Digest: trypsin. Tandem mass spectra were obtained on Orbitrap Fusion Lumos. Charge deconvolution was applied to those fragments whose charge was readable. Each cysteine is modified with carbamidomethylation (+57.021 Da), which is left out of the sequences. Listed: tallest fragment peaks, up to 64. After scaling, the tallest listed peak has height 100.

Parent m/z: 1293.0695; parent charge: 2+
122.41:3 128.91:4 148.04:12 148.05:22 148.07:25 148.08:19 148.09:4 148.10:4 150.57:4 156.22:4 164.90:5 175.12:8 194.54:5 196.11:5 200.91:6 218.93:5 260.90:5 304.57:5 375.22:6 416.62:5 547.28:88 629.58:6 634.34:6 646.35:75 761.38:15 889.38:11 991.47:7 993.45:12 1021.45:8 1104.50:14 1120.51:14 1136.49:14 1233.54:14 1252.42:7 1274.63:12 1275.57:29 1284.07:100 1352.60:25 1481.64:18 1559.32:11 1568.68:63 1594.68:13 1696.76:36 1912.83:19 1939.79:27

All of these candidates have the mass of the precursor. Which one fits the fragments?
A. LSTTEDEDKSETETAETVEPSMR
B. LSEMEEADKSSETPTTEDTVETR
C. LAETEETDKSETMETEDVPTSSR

C fits best.

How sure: 99%
Explained peaks: 1284.07: prec-H2O 2+, 547.28: y5, 646.35: y6, 1568.68: y14, 1696.76: y15, 1939.79: b17, 1352.60: y12, 1912.83: y17, 1481.64: y13, 761.38: y7, 1136.49: y20 2+, 1104.50: b10, 1120.51: y10, 1233.54: b11, 1594.68: b14, 889.38: b8, 1021.45: y18 2+, 175.12: y1, 991.47: y9